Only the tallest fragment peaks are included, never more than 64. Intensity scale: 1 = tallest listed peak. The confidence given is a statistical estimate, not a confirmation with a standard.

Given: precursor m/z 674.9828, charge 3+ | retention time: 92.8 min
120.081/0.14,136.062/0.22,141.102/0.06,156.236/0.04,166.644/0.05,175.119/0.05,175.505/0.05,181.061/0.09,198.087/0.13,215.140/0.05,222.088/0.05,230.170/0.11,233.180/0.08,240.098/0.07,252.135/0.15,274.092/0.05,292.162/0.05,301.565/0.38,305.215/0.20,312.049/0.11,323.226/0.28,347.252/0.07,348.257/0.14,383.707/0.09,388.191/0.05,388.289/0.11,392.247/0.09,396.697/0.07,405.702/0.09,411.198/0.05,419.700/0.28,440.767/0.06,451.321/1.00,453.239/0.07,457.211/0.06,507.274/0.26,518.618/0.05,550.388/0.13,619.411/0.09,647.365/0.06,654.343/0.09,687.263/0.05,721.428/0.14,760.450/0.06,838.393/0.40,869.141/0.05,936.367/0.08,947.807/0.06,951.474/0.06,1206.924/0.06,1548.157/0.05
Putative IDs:
* (tmtpro)-SDFS(ph)DLEQS(ph)VK(tmtpro) (0.99)
Formula: C69[13C]14H135N15[15N]4O34P2 | Monoisotopic mass: 2021.9245 Da | Mass error: +1.0 ppm | Intensity explained: 40% | Bond coverage: 6 of 10 | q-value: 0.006 | Protein match: Semaphorin-4D (Sema4d, O09126) | Protein positions: 779-789 | Organism: Mus musculus | Neutral mass: 2021.927 Da | Residues whose order the peaks leave open: S4-D5, L6-S9
Ion assignments:
* 451.321 = y1
* 550.388 = y2
* 392.247 = b1
* 507.274 = b2
* 654.343 = b3
* 936.367 = b5
* 619.411 = y3-H3PO4
* 838.393 = b5-H3PO4
* 951.474 = b6-H3PO4
* 120.081 = F immonium
* 305.215 = cleaved tag

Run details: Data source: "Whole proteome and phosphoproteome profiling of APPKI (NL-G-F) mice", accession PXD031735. Species of origin: Mus musculus. Brains lysed, digested, labeled with 16 TMT tags and pooled; basic pH RP fractionation, 95% phosphopeptide enrichment and 5% whole proteome; nano-LC 2.5 h (proteome) or 4 h (phospho) gradient on Q Exactive HF. Sample details: material: brain. Digested with trypsin. Mass spectrometer: Q Exactive HF. Fragmentation method: HCD.